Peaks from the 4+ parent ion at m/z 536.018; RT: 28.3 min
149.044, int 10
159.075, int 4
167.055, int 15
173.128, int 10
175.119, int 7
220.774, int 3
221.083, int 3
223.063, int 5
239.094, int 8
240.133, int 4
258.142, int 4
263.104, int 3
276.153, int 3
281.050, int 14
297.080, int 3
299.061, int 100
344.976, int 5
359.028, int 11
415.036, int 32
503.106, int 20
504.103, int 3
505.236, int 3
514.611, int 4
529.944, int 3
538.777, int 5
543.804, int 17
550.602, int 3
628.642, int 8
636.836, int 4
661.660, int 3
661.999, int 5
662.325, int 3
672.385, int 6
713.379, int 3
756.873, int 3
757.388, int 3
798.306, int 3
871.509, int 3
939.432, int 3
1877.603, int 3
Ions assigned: 159.075 [b2], 240.133 [b3-H2O], 258.142 [b3], 276.153 [y2], 543.804 [y9++], 550.602 [y14+++], 628.642 [y16+++], 661.660 [y17+++], 661.999 [y17+++ 13C], 756.873 [y13++]
First choice: GTVSFHSHSDHRFLGTVEK
Confidence: 90%
Alternative assignments: none close
Mods: none
Elemental formula: C94H141N29O29
Matched intensity: 15%
Bonds covered: 6 of 18
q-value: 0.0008
From protein: Cold shock domain-containing protein E1 (CSDE1, O75534)
Position in protein: 416-434
Neutral mass: 2140.043 Da
Residues whose order the peaks leave open: G1-T2, S4-F5, S7-D10, H11-V17, E18-K19

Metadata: Sample source (organism): Homo sapiens. Sample details: strain: HEK293; material: cell lysate; extract: GFP-Trap affinity pull-down. Digestion of the proteins employed trypsin. Spectra were recorded on Q Exactive HF-X using HCD fragmentation.